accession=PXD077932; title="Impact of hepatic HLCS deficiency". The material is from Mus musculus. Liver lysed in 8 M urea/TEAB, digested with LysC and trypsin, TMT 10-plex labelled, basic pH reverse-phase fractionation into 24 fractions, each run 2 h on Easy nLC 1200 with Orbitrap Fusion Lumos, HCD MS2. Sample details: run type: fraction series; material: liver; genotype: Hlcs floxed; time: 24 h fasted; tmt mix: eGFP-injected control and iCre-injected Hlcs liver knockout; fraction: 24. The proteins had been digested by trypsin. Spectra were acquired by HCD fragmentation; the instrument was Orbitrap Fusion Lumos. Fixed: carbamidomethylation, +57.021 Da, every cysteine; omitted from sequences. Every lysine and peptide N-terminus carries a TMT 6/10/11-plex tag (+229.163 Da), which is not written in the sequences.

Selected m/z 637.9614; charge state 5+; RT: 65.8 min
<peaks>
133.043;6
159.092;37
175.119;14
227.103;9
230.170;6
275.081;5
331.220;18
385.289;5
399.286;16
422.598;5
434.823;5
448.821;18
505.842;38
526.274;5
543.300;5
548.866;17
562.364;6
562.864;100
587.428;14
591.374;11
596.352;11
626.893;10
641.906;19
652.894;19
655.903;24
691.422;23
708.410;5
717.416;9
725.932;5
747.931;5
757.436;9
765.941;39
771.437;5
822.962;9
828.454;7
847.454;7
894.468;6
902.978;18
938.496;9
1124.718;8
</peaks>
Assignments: imm C(cam) at 133.043, imm W at 159.092, y1 at 175.119, internal-PE at 227.103, cleaved tag at 230.170, internal-CN at 275.081, y2 at 331.220, b3 2+ at 399.286, b4 2+ at 448.821, b5 2+ at 505.842, y4-NH3 at 526.274, y4 at 543.300, b6 2+ at 562.864, b1 at 587.428, y10 2+ at 596.352, y11 2+ at 652.894, b7 2+ at 655.903, b8 2+ at 691.422, y12-H2O 2+ at 708.410, y12 2+ at 717.416, y13 2+ at 765.941, b9 2+ at 771.437, y14 2+ at 822.962, b10 2+ at 828.454, y7-NH3 at 847.454, y15-NH3 2+ at 894.468, y15 2+ at 902.978, y16 2+ at 938.496, b6 at 1124.718
Top hit: KPLVNNWACNPELTLIAHLPDRR (very strong, 99%)
PTMs: only the fixed ones
Formula: C137[13C]8H235N39[15N]2O37S
Monoisotopic mass: 3184.7697 Da
Matched intensity: 83%
Backbone bonds with an ion: 15 of 22
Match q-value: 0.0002
Protein's organism: Mus musculus
Residues whose order the peaks leave open: P2-L3, T14-L19, P20-D21